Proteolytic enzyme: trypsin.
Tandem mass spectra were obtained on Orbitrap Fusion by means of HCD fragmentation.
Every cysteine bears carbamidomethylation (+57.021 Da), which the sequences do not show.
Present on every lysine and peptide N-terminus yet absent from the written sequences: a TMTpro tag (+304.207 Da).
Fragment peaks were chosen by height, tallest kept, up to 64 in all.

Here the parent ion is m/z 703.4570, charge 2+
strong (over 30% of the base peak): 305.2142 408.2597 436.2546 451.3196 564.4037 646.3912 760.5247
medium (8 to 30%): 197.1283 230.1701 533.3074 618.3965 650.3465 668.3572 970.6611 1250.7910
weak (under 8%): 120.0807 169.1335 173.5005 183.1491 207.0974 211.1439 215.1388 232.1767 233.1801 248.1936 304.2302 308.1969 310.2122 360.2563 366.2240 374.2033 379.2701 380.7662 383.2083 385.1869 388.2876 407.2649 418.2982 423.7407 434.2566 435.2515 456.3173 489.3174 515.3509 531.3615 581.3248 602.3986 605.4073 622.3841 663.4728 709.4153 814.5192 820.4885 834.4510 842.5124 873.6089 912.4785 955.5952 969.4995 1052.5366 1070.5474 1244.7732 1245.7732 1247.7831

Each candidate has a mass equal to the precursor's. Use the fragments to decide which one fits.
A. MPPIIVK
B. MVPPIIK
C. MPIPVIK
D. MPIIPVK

MPIPVIK, listed as C.

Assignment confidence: 99%
Peak labels:
internal PV-CO 169.1335
internal PI-CO 183.1491
internal PV 197.1283
internal PI 211.1439
tag ion 305.2142
internal PIP 308.1969
internal IPV 310.2122
y4++ 380.7662
internal PIPV 407.2649
a1 408.2597
b1 436.2546
y1 451.3196
b2 533.3074
y2 564.4037
a3 618.3965
b3 646.3912
y3 663.4728
y4 760.5247
a5 814.5192
b5 842.5124
y5 873.6089
b6 955.5952
y6 970.6611